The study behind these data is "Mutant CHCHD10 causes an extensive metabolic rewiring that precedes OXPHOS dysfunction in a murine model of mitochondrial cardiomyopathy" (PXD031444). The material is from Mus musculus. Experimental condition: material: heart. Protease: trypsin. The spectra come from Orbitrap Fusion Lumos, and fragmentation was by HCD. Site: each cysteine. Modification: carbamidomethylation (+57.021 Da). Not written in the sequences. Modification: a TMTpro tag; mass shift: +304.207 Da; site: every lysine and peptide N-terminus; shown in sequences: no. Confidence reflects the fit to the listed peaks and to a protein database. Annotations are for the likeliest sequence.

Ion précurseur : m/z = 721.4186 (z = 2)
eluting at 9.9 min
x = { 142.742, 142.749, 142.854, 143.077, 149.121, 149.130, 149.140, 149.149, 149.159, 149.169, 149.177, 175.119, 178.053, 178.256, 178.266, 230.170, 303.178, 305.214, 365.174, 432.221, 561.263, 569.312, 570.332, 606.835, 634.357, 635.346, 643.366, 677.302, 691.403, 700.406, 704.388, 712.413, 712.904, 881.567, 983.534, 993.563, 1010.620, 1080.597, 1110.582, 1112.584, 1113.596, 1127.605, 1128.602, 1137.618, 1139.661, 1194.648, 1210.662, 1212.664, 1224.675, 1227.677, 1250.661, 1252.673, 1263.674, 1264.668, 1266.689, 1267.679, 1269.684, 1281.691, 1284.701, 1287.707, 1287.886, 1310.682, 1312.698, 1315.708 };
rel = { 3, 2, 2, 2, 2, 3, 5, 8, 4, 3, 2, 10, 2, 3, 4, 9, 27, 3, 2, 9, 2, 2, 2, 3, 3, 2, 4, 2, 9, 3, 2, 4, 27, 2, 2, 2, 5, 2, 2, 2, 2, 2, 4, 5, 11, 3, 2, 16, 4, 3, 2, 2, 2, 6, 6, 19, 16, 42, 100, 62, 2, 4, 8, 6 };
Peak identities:
* 175.119 = y1
* 303.178 = y2
* 432.221 = y3
* 561.263 = y4
* 993.563 = y5
* 1080.597 = y6
* 881.567 = b3
* 1010.620 = b4
* 1139.661 = b5
* 570.332 = b5^2
* 634.357 = b6^2
* 712.413 = precursor-H2O^2
* 712.904 = precursor-NH3^2
* 305.214 = tag ion
ID: GSKEEQR
Est. probability: 0.99
Alternatives: none in contention
Mods: only the fixed ones
Monoisotopic mass: 1440.8182 Da
Share of listed intensity explained: 22%
Cleavages seen: 6 of 6
Measured neutral mass: 1440.823 Da
Residues whose order the peaks leave open: none